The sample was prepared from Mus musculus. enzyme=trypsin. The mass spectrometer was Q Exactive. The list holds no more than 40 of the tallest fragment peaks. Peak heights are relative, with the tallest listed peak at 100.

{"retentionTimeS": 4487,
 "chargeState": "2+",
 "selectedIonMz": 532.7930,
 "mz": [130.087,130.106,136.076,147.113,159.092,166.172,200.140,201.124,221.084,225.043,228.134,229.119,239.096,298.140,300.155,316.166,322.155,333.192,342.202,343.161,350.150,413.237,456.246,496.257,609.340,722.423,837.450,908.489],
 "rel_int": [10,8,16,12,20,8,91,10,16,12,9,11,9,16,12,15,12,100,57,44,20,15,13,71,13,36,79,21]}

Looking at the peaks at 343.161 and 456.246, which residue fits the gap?
Observed difference: 113.085. Matching residue: leucine or isoleucine (L/I). Residue mass: 113.084.

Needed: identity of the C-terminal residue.
That is lysine (K).

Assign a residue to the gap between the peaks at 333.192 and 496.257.
Measured gap 163.065 versus residue mass 163.063: a match to tyrosine (Y).

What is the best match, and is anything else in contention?
[Carbamidomethyl]-VADLLYWK
Match confidence: fairly high, 90%
Next best: none close

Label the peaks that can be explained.
- 130.087: y1-NH3+
- 136.076: Imm-Y
- 147.113: y1+
- 159.092: Imm-W
- 200.140: a2+
- 201.124: int(DL-CO)
- 228.134: b2+
- 229.119: int(DL)
- 300.155: int(ADL)
- 316.166: y2-NH3+
- 322.155: int(YW-CO)
- 333.192: y2+
- 342.202: int(DLL)
- 343.161: b3+
- 350.150: int(YW)
- 413.237: int(ADLL)
- 456.246: b4+
- 496.257: y3+
- 609.340: y4+
- 722.423: y5+
- 837.450: y6+
- 908.489: y7+

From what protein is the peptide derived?
Reticulon-2 (Rtn2, O70622), residues 272 to 279.

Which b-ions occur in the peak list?
b2, b3 and b4.

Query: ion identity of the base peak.
The ion y2+ accounts for m/z 333.192: the last 2 residues (WK), charge 1+.